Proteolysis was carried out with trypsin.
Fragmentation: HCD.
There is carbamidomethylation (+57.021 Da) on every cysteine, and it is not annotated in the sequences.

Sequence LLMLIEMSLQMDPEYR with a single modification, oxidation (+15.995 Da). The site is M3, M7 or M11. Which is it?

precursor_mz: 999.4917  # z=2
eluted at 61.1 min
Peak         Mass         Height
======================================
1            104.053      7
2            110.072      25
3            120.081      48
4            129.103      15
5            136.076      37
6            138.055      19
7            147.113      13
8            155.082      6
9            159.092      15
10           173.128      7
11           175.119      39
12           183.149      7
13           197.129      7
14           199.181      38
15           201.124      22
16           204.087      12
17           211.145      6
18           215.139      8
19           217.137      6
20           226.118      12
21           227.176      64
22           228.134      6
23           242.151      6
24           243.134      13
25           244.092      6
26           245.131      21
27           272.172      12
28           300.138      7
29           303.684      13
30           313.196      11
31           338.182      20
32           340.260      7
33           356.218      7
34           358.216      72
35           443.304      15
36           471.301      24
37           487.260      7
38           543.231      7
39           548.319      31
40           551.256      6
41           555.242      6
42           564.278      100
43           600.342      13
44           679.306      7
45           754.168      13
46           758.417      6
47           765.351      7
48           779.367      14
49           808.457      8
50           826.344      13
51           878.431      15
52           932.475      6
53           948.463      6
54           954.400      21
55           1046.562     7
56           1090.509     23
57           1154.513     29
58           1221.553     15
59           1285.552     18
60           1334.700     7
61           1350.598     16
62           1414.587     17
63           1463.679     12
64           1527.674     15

Ion evidence (y6 at 826.344, y7 at 954.400 and y9 at 1154.513) fits M11, not M7. M11 accounts for b3 at 358.216, b4 at 471.301 and y9 at 1154.513, which M3 cannot do. LLMLIEMSLQM[Oxidation]DPEYR, with M11 as the site.

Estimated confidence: almost certain
Fragment annotation:
immonium M 104.053
immonium Y 136.076
internal-SL-CO 173.128
y1 175.119
a2 199.181
internal-SL 201.124
internal-IE-CO 215.139
internal-LM-CO 217.137
b2 227.176
internal-LQ 242.151
internal-IE 243.134
internal-LM 245.131
y2 338.182
internal-LIE 356.218
b3 358.216
a4 443.304
b4 471.301
internal-MLIE 487.260
y4 564.278
y5 679.306
y6 826.344
y7 954.400
y9 1154.513
y10-CH4SO 1221.553
y10 1285.552
y11-CH4SO 1350.598
y11 1414.587
y12-CH4SO 1463.679
y12 1527.674